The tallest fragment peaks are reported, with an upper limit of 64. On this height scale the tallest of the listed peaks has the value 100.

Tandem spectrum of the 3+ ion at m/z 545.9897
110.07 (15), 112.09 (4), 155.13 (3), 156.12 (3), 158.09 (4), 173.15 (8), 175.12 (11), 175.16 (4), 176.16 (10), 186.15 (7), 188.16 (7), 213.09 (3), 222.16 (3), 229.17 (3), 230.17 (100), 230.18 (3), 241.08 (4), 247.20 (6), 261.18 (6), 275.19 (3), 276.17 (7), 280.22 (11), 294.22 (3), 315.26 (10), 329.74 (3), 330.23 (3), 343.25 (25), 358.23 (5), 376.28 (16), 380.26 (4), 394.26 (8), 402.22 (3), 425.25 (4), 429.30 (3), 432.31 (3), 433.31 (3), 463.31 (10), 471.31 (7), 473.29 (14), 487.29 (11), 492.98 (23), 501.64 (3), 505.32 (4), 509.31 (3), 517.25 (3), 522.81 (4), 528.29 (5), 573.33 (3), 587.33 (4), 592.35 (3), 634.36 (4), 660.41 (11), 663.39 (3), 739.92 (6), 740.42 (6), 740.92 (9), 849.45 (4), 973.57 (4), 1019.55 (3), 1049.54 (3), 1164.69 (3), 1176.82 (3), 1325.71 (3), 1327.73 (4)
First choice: [+229.1629]-K[+229.1629]AEGEAESK[+229.1629] (0.99)
Modifications: a TMT 6/10/11-plex tag on the N-terminus, a TMT 6/10/11-plex tag on K1 and a TMT 6/10/11-plex tag on K9
Error: +1.5 ppm
Explained intensity: 37%
Bond coverage: 7 of 8
Measured neutral mass: 1634.947 Da
Peak identities:
* 230.17 = cleaved tag
* 294.22 = b1++
* 329.74 = b2++
* 376.28 = y1
* 394.26 = b3++
* 463.31 = y2
* 487.29 = b5++
* 522.81 = b6++
* 587.33 = b7++
* 592.35 = y3
* 663.39 = y4
* 849.45 = y6
* 973.57 = b5
* 1049.54 = y8

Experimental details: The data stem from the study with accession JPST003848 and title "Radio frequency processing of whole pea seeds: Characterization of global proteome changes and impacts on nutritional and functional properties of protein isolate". This sample is of Lathyrus oleraceus subsp. oleraceus origin. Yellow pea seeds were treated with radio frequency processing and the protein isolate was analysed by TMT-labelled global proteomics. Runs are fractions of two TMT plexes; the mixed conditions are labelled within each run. The sample: material: seed protein isolate. The enzyme used for digestion was trypsin. MS instrument: Q Exactive | fragmentation: HCD.